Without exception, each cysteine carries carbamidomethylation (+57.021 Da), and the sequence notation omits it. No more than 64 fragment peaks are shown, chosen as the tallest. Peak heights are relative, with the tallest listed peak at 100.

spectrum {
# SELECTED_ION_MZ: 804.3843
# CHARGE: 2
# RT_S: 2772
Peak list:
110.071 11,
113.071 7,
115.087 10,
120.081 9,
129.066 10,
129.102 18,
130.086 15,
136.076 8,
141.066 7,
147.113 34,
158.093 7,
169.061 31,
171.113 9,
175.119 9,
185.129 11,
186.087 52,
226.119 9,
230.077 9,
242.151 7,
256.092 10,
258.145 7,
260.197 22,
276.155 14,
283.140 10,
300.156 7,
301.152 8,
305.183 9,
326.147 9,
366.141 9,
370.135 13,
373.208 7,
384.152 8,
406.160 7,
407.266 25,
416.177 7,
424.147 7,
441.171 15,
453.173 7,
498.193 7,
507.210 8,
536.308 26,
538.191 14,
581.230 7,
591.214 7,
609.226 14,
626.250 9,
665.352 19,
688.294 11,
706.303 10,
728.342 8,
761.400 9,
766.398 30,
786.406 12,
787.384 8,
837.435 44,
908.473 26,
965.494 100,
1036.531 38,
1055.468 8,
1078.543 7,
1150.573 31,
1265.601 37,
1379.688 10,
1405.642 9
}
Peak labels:
120.081 immonium F
129.066 int AG
129.102 y(1)-H2O
130.086 y(1)-NH3
147.113 y(1)
158.093 a(2)
169.061 b(2)-NH3
186.087 b(2)
230.077 int DN
260.197 y(2)
301.152 int GAAT
326.147 b(3)-NH3
406.160 int EEF
407.266 y(3)
441.171 b(4)-NH3
507.210 int TEEF
536.308 y(4)
626.250 b(6)-NH3
665.352 y(5)
766.398 y(6)
837.435 y(7)
908.473 y(8)
965.494 y(9)
1036.531 y(10)
1150.573 y(11)
1265.601 y(12)
Peptide: GQR[Deamidated]DNAGAATEEFIK
Conf.: 0.99
Not ruled out: none close
Modifications: citrullination on R3
Chemical formula: C67H106N20O26
Theoretical neutral mass: 1606.7587 Da
Precursor mass error: -2.9 ppm
Taxon: Homo sapiens
Neutral mass: 1606.754 Da
Order not fixed by the main ion series: G1-Q2

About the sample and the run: The biological material was derived from Homo sapiens. Conditions of this sample: clinical group: histologically normal; time: adult; material: retina; extract: basic reversed-phase peptide fractionation; method: basic reversed-phase fractionation, LTQ Orbitrap Elite; fraction: 17. Protease: trypsin. Fragmentation technique: HCD.